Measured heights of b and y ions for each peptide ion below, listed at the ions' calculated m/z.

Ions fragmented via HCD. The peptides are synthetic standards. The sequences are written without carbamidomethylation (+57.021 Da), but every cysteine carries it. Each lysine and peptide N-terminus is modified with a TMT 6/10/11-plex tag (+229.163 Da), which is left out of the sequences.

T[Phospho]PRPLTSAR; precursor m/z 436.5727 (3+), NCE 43
175.119, 69 = y1 | 246.156, 6 = y2 | 322.690, 6 = y6^2+ | 332.673, 6 = b3^2+ | 333.188, 10 = y3 | 400.741, 7 = y7^2+ |
411.184, 20 = b1 | 434.236, 35 = y4 | 449.267, 44 = y8^2+ | 547.320, 19 = y5 | 644.373, 100 = y6

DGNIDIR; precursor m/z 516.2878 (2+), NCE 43
175.119, 45 = y1 | 288.203, 100 = y2 | 345.197, 9 = b1 | 402.219, 4 = b2 | 403.230, 2 = y3 | 516.262, 18 = b3 |
629.346, 3 = b4 | 630.357, 1 = y5 | 687.378, 3 = y6 | 744.373, 12 = b5

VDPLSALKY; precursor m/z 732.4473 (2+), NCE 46
329.239, 32 = b1 | 444.266, 100 = b2 | 539.339, 19 = y2 | 541.318, 7 = b3 | 652.423, 9 = y3 | 654.402, 6 = b4 |
741.434, 9 = b5 | 810.492, 8 = y5 | 812.472, 6 = b6 | 923.576, 1 = y6 | 925.556, 2 = b7 | 1020.629, 6 = y7

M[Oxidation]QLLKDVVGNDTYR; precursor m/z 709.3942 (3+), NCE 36
175.119, 52 = y1 | 338.182, 9 = y2 | 377.206, 6 = b1 | 439.230, 100 = y3 | 505.264, 5 = b2 | 544.849, 5 = b5^2+ |
554.257, 5 = y4 | 602.362, 24 = b6^2+ | 618.348, 6 = b3 | 651.896, 13 = b7^2+ | 668.300, 3 = y5 | 698.375, 11 = y10^2+ |
701.431, 9 = b8^2+ | 725.321, 27 = y6 | 729.941, 1 = b9^2+ | 731.432, 3 = b4 | 786.963, 3 = b10^2+ | 811.459, 18 = y12^2+ |
824.390, 23 = y7 | 844.476, 16 = b11^2+ | 875.488, 25 = y13^2+ | 895.000, 4 = b12^2+ | 923.458, 56 = y8 | 976.532, 4 = b13^2+ |
1038.485, 20 = y9 | 1395.743, 5 = y10 | 1508.827, 3 = y11 | 1749.970, 8 = y13

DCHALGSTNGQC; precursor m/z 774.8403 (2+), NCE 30
179.048, 89 = y1 | 307.107, 11 = y2 | 345.197, 44 = b1 | 442.218, 33 = b6^2+ | 478.171, 11 = y4 | 485.734, 22 = b7^2+ |
536.258, 11 = b8^2+ | 593.280, 33 = b9^2+ | 621.790, 78 = b10^2+ | 642.287, 44 = b3 | 685.820, 100 = b11^2+ | 713.324, 78 = b4 |
723.273, 11 = y7 | 826.408, 89 = b5 | 883.429, 33 = b6 | 970.461, 33 = b7 | 1185.552, 22 = b9

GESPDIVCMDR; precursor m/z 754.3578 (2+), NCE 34
175.119, 100 = y1 | 287.192, 14 = b1 | 290.146, 5 = y2 | 416.234, 41 = b2 | 421.186, 6 = y3 | 503.266, 30 = b3 |
581.217, 9 = y4 | 680.285, 8 = y5 | 715.346, 98 = b5 | 793.370, 62 = y6 | 828.430, 32 = b6 | 908.396, 3 = y7 |
927.498, 23 = b7 | 1005.449, 13 = y8 | 1087.529, 6 = b8 | 1092.481, 14 = y9 | 1218.570, 2 = b9 | 1221.524, 2 = y10 |
1333.597, 15 = b10

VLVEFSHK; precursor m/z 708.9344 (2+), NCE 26
329.239, 88 = b1 | 376.276, 97 = y1 | 442.323, 53 = b2 | 513.335, 44 = y2 | 541.391, 75 = b3 | 544.819, 17 = y7^2+ |
600.367, 55 = y3 | 670.434, 71 = b4 | 747.435, 66 = y4 | 817.502, 48 = b5 | 876.478, 61 = y5 | 904.534, 19 = b6 |
975.546, 60 = y6 | 1041.593, 43 = b7 | 1088.630, 100 = y7

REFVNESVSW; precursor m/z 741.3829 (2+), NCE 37
205.097, 57 = y1 | 292.129, 48 = y2 | 386.271, 9 = b1 | 438.250, 27 = b5^2+ | 502.772, 84 = b6^2+ | 515.314, 4 = b2 |
546.288, 100 = b7^2+ | 595.822, 19 = b8^2+ | 639.338, 17 = b9^2+ | 662.382, 7 = b3 | 761.451, 9 = b4 | 875.494, 20 = b5 |
1004.536, 38 = b6 | 1091.568, 53 = b7 | 1190.637, 10 = b8 | 1277.669, 6 = b9

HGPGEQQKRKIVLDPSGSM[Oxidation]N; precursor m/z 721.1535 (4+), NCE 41
133.061, 24 = y1 | 280.096, 13 = y2 | 367.128, 3 = y3 | 367.229, 20 = b1 | 418.217, 1 = b6^2+ | 424.150, 1 = y4 |
424.251, 7 = b2 | 608.234, 3 = y6 | 612.039, 2 = b10^3+ | 649.733, 4 = b11^3+ | 682.756, 13 = b12^3+ | 720.451, 6 = b13^3+ |
738.925, 1 = b9^2+ | 758.793, 100 = b14^3+ | 791.144, 2 = b15^3+ | 820.155, 3 = b16^3+ | 839.162, 4 = b17^3+ | 868.173, 1 = b18^3+ |
917.554, 2 = b10^2+ | 1023.631, 7 = b12^2+ | 1137.686, 2 = b14^2+

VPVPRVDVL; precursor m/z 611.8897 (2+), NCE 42
132.102, 2 = y1 | 231.170, 14 = y2 | 329.239, 100 = b1 | 389.760, 17 = b5^2+ | 426.291, 8 = b2 | 439.295, 2 = b6^2+ |
496.808, 66 = b7^2+ | 525.360, 61 = b3 | 546.342, 3 = b8^2+ | 601.367, 1 = y5 | 698.420, 19 = y6 | 797.488, 3 = y7 |
894.541, 88 = y8